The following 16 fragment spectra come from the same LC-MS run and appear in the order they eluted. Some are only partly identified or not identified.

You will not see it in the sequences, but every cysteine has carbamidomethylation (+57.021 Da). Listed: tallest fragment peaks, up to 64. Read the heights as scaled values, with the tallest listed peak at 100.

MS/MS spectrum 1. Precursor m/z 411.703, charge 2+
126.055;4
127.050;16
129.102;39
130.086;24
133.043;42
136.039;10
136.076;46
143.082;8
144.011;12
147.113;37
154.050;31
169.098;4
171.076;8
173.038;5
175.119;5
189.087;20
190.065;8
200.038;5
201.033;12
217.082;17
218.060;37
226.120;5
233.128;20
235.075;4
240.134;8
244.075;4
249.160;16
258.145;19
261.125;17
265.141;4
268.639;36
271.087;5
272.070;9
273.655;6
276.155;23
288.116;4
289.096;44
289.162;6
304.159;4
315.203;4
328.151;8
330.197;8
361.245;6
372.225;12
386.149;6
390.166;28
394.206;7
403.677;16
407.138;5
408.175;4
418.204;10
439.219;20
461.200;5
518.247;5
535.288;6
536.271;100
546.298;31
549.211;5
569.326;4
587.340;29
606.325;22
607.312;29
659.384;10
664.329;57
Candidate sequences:
* SEAYGPAK - 70%
Ion assignments: y1-H2O = 129.10, y1-NH3 = 130.09, imm Y = 136.08, y1 = 147.11, a2 = 189.09, b2 = 217.08, b3 = 288.12, y3 = 315.20, y4 = 372.23, y5 = 535.29, y6 = 606.33

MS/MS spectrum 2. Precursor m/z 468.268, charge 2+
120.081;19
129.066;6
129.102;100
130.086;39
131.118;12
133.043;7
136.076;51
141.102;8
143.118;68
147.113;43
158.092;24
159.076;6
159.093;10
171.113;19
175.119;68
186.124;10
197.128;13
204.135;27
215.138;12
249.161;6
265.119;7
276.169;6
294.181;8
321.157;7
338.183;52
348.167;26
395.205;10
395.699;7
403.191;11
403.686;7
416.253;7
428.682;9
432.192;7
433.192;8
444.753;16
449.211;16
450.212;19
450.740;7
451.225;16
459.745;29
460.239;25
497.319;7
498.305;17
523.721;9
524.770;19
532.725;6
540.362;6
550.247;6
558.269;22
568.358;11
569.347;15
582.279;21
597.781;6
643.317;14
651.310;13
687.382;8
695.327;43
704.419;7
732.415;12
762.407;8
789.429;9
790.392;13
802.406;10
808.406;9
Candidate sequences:
* RLLN[Deamidated]AYGK - 95%
Modifications: deamidation on N4; Calculated monoisotopic mass: 934.5236 Da; Share of listed intensity explained: 30%; Bonds covered: 4 of 7
Ion assignments: y1-H2O = 129.10, y1-NH3 = 130.09, imm Y = 136.08, y1 = 147.11, y2-H2O = 186.12, y2 = 204.14, b5-H2O(2+) = 276.17, b4 = 498.31, b5 = 569.35, b6 = 732.42, y7-NH3 = 762.41, b7 = 789.43

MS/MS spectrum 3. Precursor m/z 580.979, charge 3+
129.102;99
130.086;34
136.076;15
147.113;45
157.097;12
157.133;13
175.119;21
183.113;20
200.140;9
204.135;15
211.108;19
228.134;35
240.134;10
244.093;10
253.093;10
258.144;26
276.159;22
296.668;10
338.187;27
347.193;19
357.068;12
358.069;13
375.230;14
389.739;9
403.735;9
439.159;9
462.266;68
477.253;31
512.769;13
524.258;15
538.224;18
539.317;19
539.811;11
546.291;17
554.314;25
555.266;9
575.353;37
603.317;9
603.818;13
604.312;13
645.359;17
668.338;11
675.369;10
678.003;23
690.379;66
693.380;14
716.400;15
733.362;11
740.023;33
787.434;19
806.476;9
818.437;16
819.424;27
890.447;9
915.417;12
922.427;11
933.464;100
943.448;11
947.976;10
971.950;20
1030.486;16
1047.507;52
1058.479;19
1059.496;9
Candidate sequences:
* VRAHGATIM[Oxidation]AAVGDAVGK as its M+1 isotope - 99%
Modifications: oxidation on M9; Calculated monoisotopic mass: 1738.9148 Da; Share of listed intensity explained: 33%; Bonds covered: 9 of 17
Ion assignments: y1-H2O = 129.10, y1-NH3 = 130.09, y1 = 147.11, y2 = 204.14, int. AVG = 228.13, int. GDA = 244.09, b6(2+) = 296.67, b7-H2O(2+) = 338.19, b7(2+) = 347.19, b8(2+) = 403.74, b9(2+) = 477.25, b10(2+) = 512.77, y6 = 546.29, y7 = 645.36, b7-H2O = 675.37, b7 = 693.38, y8 = 716.40, y9 = 787.43, b8 = 806.48

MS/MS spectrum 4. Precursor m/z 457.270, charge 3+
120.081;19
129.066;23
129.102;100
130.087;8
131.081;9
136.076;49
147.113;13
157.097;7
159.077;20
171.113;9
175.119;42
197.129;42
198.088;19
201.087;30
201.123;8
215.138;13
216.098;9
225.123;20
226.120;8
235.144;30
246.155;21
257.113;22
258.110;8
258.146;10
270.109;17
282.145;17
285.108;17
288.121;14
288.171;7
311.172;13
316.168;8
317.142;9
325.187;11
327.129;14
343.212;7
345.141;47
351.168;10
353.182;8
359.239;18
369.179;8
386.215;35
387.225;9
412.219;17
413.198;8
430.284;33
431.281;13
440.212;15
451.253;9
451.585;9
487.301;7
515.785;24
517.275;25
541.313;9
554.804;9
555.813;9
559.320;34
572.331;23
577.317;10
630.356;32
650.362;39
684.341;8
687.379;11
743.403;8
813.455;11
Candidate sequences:
* KLW[Oxidation]IADLKPNR - 30%
Ion assignments: y1 = 175.12, y3 = 386.22, y9-H2O(2+) = 555.81, b6 = 743.40, y7 = 813.46

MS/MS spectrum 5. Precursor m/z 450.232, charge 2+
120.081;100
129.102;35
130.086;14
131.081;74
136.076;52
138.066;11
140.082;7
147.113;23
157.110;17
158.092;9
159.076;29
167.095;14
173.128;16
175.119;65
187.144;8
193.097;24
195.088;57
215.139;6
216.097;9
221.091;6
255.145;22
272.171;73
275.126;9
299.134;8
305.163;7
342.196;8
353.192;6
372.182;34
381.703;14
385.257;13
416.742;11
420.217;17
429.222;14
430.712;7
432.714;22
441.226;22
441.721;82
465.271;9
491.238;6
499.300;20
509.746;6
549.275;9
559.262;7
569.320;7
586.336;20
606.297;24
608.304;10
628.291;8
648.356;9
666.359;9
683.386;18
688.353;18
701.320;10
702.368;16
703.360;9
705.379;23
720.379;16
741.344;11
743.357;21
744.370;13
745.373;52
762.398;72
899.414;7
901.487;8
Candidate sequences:
* HGGGYRPR - 98%
Modifications: none; Calculated monoisotopic mass: 898.4522 Da; Share of listed intensity explained: 45%; Bonds covered: 5 of 7; Peptide ends: one end was not made by the enzyme
Ion assignments: imm Y = 136.08, y1-NH3 = 158.09, a2 = 167.10, y1 = 175.12, int. GY-CO = 193.10, b2 = 195.09, int. GY = 221.09, y2-NH3 = 255.15, y2 = 272.17, y6(2+) = 353.19, y7(2+) = 381.70, p-H2O(2+) = 441.23, p-NH3(2+) = 441.72, b6 = 628.29, y5 = 648.36, y6-NH3 = 688.35, y6 = 705.38, y7-NH3 = 745.37, y7 = 762.40

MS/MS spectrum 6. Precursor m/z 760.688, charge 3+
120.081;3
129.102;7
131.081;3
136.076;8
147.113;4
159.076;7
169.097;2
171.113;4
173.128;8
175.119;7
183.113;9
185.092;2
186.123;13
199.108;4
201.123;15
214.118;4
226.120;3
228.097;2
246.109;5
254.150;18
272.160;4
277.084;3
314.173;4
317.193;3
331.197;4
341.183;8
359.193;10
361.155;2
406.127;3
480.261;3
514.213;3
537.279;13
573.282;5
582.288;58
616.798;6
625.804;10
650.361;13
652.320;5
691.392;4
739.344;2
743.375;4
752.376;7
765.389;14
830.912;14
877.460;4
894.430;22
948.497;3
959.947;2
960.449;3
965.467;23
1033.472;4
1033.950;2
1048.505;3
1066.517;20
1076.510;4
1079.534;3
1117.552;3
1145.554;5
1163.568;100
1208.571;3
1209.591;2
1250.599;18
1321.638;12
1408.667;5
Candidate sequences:
* NVM[Oxidation]EEPQNLEMAADGRVTMK as its M+1 isotope - 90%
Modifications: oxidation on M3; Calculated monoisotopic mass: 2278.0392 Da; Share of listed intensity explained: 13%; Bonds covered: 9 of 19
Ion assignments: y1-H2O = 129.10, y1 = 147.11, a2 = 186.12, b2 = 214.12, b3 = 361.16, y12-H2O(2+) = 652.32, y6 = 691.39, y15(2+) = 830.91, y8 = 877.46, y9 = 948.50, y17(2+) = 959.95, y17(2+)+i = 960.45, y18(2+) = 1033.47, y10 = 1079.53, y11 = 1208.57

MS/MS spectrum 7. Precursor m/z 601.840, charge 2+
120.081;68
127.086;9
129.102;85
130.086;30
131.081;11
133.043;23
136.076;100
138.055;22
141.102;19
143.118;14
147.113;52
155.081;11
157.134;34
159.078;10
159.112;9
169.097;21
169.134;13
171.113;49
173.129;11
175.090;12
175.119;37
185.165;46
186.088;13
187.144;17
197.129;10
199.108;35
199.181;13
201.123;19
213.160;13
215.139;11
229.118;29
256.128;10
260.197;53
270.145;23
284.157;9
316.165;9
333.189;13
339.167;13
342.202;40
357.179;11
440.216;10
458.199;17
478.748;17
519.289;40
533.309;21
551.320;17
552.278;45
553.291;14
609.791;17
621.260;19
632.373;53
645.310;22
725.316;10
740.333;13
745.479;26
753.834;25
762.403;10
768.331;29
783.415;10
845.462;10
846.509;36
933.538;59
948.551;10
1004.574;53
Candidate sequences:
* TPASTLISVTGR - 99%
Modifications: none; Calculated monoisotopic mass: 1201.6667 Da; Share of listed intensity explained: 29%; Bonds covered: 8 of 11; Peptide ends: one end was not made by the enzyme
Ion assignments: a2 = 171.11, y1 = 175.12, b2 = 199.11, int. PAS = 256.13, b3 = 270.15, y3-NH3 = 316.17, y3 = 333.19, b4-H2O = 339.17, b4 = 357.18, b5-H2O = 440.22, y5 = 519.29, y11(2+) = 551.32, y6 = 632.37, y8 = 846.51, y9 = 933.54, y10 = 1004.57

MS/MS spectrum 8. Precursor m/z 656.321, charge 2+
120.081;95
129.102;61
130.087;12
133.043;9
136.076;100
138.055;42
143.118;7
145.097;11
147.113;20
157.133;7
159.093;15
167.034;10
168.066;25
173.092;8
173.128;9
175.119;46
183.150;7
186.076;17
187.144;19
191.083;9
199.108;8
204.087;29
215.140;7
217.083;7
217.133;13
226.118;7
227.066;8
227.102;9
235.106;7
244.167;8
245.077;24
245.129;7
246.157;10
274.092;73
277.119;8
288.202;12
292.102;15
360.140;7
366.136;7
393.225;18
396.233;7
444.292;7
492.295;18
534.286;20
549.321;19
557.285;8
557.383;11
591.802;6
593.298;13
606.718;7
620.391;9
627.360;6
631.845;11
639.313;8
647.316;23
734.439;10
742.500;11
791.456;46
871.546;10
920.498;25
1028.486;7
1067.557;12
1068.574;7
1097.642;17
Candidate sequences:
* EDFEGNKVFAR - 99%
Modifications: none; Calculated monoisotopic mass: 1310.6255 Da; Share of listed intensity explained: 34%; Bonds covered: 10 of 10; Peptide ends: one end was not made by the enzyme
Ion assignments: imm F = 120.08, y1 = 175.12, a2 = 217.08, b2-H2O = 227.07, b2 = 245.08, y2 = 246.16, y3 = 393.23, y7(2+) = 396.23, y4 = 492.30, y9(2+) = 534.29, y10(2+) = 591.80, y5 = 620.39, p-H2O(2+) = 647.32, y6 = 734.44, y7 = 791.46, y8 = 920.50, y9 = 1067.56

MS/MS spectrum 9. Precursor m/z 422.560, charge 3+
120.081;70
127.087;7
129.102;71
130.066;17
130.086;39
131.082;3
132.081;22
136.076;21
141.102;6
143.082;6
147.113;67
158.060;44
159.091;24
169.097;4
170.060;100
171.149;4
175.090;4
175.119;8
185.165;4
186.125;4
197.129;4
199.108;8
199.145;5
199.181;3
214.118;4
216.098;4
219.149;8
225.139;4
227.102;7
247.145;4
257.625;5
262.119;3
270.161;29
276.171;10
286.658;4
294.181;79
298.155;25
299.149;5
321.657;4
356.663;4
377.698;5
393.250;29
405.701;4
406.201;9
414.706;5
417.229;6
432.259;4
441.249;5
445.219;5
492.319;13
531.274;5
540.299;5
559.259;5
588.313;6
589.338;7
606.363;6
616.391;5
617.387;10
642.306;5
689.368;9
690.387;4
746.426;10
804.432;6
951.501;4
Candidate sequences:
* WKFN[Ammonia-loss]TNVVFK - 70%
Ion assignments: imm F = 120.08, y1-H2O = 129.10, y1-NH3 = 130.09, y1 = 147.11, imm W = 159.09, int. VV-CO = 171.15, int. NV-CO = 186.13, y3(2+) = 197.13, int. VV = 199.15, int. NV = 214.12, int. TN = 216.10, int. VF-CO = 219.15, int. VF = 247.15, y2-H2O = 276.17, y2 = 294.18, b2-NH3 = 298.16, b5-H2O(2+) = 321.66, y3 = 393.25, b3-NH3 = 445.22, y4 = 492.32, y9(2+) = 540.30, y5-NH3 = 589.34, y5 = 606.36, b5-H2O = 642.31, y6-NH3 = 690.39, y7 = 804.43, y8 = 951.50

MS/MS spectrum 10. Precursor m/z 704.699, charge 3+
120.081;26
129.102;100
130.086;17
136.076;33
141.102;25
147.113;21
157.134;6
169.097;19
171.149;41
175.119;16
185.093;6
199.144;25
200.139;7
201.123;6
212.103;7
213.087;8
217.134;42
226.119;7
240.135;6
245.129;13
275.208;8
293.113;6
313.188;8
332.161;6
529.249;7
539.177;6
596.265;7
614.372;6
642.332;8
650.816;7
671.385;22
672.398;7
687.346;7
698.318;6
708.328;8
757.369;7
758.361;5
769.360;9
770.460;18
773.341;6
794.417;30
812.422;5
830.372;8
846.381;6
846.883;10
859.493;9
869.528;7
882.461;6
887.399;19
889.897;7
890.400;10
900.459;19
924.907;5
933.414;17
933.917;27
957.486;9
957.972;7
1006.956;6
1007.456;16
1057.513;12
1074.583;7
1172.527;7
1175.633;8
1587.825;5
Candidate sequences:
* VVNPDPSDLTSQGLDALN[Deamidated]KK - 80%
Ion assignments: y1-H2O = 129.10, y1-NH3 = 130.09, y1 = 147.11, a2 = 171.15, b2 = 199.14, y2 = 275.21, b3 = 313.19, y15(2+) = 794.42, y8 = 859.49, y17(2+) = 900.46, y18(2+) = 957.49, y10 = 1074.58, y11 = 1175.63, y15 = 1587.83

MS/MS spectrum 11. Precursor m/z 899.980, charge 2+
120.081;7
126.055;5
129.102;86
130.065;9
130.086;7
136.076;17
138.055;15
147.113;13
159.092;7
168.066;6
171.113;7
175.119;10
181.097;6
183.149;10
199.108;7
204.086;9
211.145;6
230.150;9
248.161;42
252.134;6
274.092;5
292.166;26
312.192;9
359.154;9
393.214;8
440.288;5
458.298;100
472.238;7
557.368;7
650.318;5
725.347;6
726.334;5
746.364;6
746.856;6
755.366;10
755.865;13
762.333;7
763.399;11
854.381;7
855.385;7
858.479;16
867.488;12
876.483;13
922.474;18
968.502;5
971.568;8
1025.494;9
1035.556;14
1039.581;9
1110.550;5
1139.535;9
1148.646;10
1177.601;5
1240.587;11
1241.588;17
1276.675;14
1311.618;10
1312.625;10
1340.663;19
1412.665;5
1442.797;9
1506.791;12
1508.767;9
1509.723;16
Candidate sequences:
* YKTEQLISM[Oxidation]MVPITK as its M+1 isotope - 90%
* YKTEQLISMM[Oxidation]VPITK as its M+1 isotope - 5%
Localization is not certain.
Modifications: oxidation on M9; Calculated monoisotopic mass: 1796.9416 Da; Share of listed intensity explained: 64%; Bonds covered: 10 of 14
Ion assignments, assuming the first: y1-H2O = 129.10, y1-NH3 = 130.09, imm Y = 136.08, y1 = 147.11, int. PI-CO = 183.15, int. PI = 211.15, y2-H2O = 230.15, y2 = 248.16, b2 = 292.17, int. PIT = 312.19, int. TEQ = 359.15, b3 = 393.21, y4-H2O = 440.29, y4 = 458.30, int. TEQL = 472.24, y5 = 557.37, b5 = 650.32, b6 = 763.40, b7-H2O = 858.48, b7 = 876.48, y8 = 922.47, y9 = 1035.56, b9 = 1110.55, y10 = 1148.65, b10-CH4SO = 1177.60, b10 = 1241.59, b11 = 1340.66, y13-CH4SO = 1442.80, y13 = 1506.79

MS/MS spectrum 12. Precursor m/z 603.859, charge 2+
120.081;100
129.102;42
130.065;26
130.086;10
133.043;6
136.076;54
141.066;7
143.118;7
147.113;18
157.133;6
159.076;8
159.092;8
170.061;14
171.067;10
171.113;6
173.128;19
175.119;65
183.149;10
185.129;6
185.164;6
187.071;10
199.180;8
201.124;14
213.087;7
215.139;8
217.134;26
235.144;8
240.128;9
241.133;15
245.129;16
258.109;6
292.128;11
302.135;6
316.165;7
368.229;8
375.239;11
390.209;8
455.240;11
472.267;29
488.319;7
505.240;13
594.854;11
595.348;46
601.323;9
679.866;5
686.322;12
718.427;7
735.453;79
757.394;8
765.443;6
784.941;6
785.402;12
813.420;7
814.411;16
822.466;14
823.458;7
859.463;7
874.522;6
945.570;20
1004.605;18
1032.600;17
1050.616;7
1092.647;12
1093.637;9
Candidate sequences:
* PFARPPVGPLR - 99%
Modifications: none; Calculated monoisotopic mass: 1205.7033 Da; Share of listed intensity explained: 48%; Bonds covered: 6 of 10; Peptide ends: one end was not made by the enzyme
Ion assignments: imm F = 120.08, y1 = 175.12, a2 = 217.13, b2 = 245.13, b3 = 316.17, y7(2+) = 368.23, b4-NH3 = 455.24, b4 = 472.27, p-H2O(2+) = 594.85, p-NH3(2+) = 595.35, y7-NH3 = 718.43, y7 = 735.45, b7 = 765.44, b8 = 822.47, y8-NH3 = 874.52, y9-NH3 = 945.57, a10 = 1004.61, b10 = 1032.60

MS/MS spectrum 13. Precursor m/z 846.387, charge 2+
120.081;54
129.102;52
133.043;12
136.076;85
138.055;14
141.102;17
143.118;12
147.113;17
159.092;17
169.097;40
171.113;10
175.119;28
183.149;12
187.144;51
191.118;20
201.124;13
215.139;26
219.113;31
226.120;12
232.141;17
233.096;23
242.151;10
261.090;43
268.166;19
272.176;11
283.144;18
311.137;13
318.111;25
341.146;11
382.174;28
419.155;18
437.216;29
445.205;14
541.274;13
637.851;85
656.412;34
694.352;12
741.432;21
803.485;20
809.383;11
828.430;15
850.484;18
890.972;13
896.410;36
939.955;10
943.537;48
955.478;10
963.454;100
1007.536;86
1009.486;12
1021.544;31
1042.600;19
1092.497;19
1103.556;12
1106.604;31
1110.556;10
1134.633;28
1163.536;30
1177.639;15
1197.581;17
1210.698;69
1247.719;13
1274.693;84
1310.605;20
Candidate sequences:
* AFYFAEPQSVDFRD - 85%
Modifications: none; Calculated monoisotopic mass: 1690.7627 Da; Share of listed intensity explained: 25%; Bonds covered: 6 of 13; Peptide ends: one end was not made by the enzyme
Ion assignments: imm F = 120.08, imm Y = 136.08, a2 = 191.12, b2 = 219.11, b3 = 382.17, y3 = 437.22, int. FAEP = 445.21, y8 = 963.45, y9 = 1092.50, y10 = 1163.54, y11 = 1310.61

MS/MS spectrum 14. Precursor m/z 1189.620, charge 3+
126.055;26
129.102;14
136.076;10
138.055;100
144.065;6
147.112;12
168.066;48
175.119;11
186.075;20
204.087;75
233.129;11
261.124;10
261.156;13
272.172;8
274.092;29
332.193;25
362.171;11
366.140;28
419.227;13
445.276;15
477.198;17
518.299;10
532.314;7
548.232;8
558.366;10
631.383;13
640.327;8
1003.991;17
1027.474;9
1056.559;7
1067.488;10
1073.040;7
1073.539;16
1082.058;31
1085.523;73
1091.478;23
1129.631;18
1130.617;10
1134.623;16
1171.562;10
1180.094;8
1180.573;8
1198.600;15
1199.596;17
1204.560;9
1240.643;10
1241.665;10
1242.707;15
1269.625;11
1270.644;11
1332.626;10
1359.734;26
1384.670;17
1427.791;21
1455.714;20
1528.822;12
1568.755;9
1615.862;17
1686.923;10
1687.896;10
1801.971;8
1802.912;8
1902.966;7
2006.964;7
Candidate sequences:
* IAAYLVLM[Oxidation]KDPQPTELAQLAN[Deamidated]ALPNEQDQQVK - 85%
Modifications: oxidation on M8 and deamidation on N21; Calculated monoisotopic mass: 3565.8338 Da; Share of listed intensity explained: 25%; Bonds covered: 10 of 31
Ion assignments: y1-H2O = 129.10, imm Y = 136.08, y1 = 147.11, b4 = 419.23, b5 = 532.31, b6 = 631.38, int. PTELAQ = 640.33, y9 = 1085.52, b10 = 1134.62, y10 = 1198.60, y10+i = 1199.60, b23(2+) = 1241.67, b12 = 1359.73, y12 = 1384.67, y13 = 1455.71

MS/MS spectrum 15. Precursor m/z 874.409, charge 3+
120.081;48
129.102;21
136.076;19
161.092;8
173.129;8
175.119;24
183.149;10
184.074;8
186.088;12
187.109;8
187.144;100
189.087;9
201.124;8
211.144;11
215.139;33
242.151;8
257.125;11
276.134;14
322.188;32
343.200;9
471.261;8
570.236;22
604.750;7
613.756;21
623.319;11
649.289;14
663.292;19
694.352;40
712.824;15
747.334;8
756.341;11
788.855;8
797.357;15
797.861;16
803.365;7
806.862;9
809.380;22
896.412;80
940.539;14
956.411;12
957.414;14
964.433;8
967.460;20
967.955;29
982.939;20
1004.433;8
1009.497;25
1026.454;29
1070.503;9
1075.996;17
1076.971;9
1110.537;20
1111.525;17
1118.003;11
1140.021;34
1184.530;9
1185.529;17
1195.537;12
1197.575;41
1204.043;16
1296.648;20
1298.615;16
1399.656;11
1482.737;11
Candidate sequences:
* TLQGAVSPMTDSVVSTISDATAEFR and a potassium ion in place of a proton (+37.956 Da), position not fixed by the fragments - 90%
Ion assignments: imm F = 120.08, int. ST-CO = 161.09, int. IS-CO = 173.13, y1 = 175.12, int. QG = 186.09, int. VS = 187.11, a2 = 187.14, int. ST = 189.09, int. IS = 201.12, b2 = 215.14, int. LQ = 242.15, int. QGA = 257.13, y2 = 322.19, b3 = 343.20, b5 = 471.26, y5 = 623.32, y6 = 694.35, y7 = 809.38, y8 = 896.41, y18(2+) = 982.94, y9 = 1009.50, y19(2+) = 1026.45, y20(2+) = 1076.00, y10 = 1110.54, y22(2+) = 1140.02, y23-NH3(2+) = 1195.54, y11 = 1197.58, y23(2+) = 1204.04, y12 = 1296.65, y14 = 1482.74

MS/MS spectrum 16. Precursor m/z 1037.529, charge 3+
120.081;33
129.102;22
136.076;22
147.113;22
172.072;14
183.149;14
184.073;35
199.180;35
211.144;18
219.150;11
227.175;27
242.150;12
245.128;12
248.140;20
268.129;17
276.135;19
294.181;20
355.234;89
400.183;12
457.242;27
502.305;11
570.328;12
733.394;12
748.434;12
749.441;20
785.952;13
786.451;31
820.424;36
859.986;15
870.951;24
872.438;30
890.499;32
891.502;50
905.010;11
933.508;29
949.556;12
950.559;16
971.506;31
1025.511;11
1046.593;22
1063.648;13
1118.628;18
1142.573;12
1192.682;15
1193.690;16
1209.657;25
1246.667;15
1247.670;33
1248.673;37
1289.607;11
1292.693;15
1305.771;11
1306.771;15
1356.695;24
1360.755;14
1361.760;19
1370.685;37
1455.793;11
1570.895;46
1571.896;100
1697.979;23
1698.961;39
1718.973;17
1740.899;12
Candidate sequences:
* TN[Deamidated]GKIDELVGNLDPSTVM[Oxidation]YLISYIYFK - 90%
Modifications: deamidation on N2 and oxidation on M18; Calculated monoisotopic mass: 3109.5570 Da; Share of listed intensity explained: 32%; Bonds covered: 14 of 26
Ion assignments: imm F = 120.08, y1-H2O = 129.10, imm Y = 136.08, y1 = 147.11, y2 = 294.18, int. GNLD = 400.18, y3 = 457.24, y4 = 570.33, y5 = 733.39, y6 = 820.42, y14(2+) = 870.95, b8 = 872.44, y7 = 933.51, b9 = 971.51, y8 = 1046.59, b11 = 1142.57, y9 = 1209.66, y10-CH4SO = 1292.69, y10 = 1356.70, b13 = 1370.69, y14 = 1740.90

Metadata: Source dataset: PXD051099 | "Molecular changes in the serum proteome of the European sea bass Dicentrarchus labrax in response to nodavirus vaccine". The specimen is from Dicentrarchus labrax. The study characterises the serum proteome of European sea bass by shotgun proteomics and compares serum from fish vaccinated against red-spotted grouper nervous necrosis nodavirus (RGNNV) with serum from unvaccinated fish. The proteins had been digested by trypsin. Spectra were acquired on Orbitrap Exploris 480.